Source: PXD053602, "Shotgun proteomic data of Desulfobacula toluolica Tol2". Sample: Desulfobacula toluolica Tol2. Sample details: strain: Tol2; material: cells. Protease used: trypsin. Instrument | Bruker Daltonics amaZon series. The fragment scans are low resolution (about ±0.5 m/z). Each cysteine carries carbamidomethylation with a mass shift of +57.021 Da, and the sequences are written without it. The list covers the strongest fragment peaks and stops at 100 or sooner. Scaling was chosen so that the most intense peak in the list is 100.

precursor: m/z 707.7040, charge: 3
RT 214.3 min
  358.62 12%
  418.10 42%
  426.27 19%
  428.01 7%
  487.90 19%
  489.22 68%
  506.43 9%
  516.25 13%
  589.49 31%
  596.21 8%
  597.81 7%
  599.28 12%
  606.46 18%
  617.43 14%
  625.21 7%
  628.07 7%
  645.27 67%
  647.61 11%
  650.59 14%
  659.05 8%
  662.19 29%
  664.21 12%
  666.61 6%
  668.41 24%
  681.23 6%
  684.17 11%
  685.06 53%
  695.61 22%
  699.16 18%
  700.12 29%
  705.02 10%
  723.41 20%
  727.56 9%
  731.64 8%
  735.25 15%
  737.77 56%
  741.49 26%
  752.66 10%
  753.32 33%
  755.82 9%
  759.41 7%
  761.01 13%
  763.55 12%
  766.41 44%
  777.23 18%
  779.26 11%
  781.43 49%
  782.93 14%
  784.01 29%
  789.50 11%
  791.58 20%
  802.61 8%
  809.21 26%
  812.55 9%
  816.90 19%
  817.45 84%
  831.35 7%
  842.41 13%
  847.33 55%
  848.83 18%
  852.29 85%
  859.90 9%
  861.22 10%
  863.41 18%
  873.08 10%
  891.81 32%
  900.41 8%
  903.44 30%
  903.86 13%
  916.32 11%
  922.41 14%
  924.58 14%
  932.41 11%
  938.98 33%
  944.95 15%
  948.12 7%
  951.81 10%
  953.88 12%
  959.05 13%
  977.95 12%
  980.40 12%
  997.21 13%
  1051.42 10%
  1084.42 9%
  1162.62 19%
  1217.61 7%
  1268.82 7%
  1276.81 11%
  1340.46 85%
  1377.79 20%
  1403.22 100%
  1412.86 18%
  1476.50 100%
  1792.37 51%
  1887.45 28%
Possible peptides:
1. AALAVELIYFANEAGVANER [near certain, 99%]
Calculated monoisotopic mass: 2120.0902 Da | Precursor error: -0.0 ppm | Matched intensity: 28% | Bond coverage: 10 of 19 | Source protein: MetH: 5-methyltetrahydrofolate corrinoid/iron-sulfur protein methyltransferase (metH, K0NKT0) | Location: 146-165 | Neutral mass: 2120.090 Da
Ions assigned: 358.62 = y7++, 418.10 = y3, 426.27 = b5, 489.22 = y4, 589.49 = y11++, 645.27 = y6, 668.41 = b7, 727.56 = y13++, 781.43 = b8, 784.01 = y14++, 816.90 = b16++, 848.83 = y15++, 852.29 = b17++, 900.41 = b18-H2O++, 924.58 = y17-H2O++, 1162.62 = b11, 1340.46 = y12